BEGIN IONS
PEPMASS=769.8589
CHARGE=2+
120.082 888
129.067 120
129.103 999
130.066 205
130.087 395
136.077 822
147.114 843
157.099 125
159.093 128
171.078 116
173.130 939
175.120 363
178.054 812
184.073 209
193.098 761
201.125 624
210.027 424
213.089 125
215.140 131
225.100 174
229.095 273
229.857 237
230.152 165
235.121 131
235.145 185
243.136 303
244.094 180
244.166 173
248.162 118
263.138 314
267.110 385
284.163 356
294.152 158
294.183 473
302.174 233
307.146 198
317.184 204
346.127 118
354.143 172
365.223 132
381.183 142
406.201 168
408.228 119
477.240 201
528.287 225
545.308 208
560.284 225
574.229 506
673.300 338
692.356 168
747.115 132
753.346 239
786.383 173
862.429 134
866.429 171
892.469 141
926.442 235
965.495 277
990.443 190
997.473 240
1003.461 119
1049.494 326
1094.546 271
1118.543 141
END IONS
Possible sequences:
  YSH[Carbamidomethyl]EVLSEENFK, 0.50
  [Carbamidomethyl]-YSHEVLSEENFK, 0.20
The site of the modification is ambiguous.
Observed mass: 1537.703 Da
Assignments for the first candidate: 120.08 F immonium | 129.10 y1-H2O+ | 130.09 y1-NH3+ | 136.08 Y immonium | 147.11 y1+ | 294.18 y2+ | 346.13 internal SEE | 408.23 y3+ | 574.23 b4+ | 673.30 b5+ | 753.35 y6+ | 786.38 b6+ | 866.43 y7+ | 965.50 y8+ | 1094.55 y9+

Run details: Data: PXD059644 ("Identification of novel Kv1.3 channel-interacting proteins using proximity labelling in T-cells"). The material is from Homo sapiens. Proximity-labelling proteomics to find proteins interacting with the Kv1.3 potassium channel in Jurkat T cells. TurboID was fused to the N or C terminus of Kv1.3, or to a C-terminal fusion lacking the PDZ-binding motif, and stably expressed. Biotinylated proteins (streptavidin pull-down) and whole-cell proteomes were compared with untransduced control cells (n=3 per group). Conditions of this sample: strain: Jurkat clone E6-1; material: cells; medium: RPMI-1640 with 10% FBS. Proteolytic enzyme: trypsin. The instrument used was Q Exactive. The peak lists were processed by MaxQuant, which moves fragments of known charge to their 1+ m/z.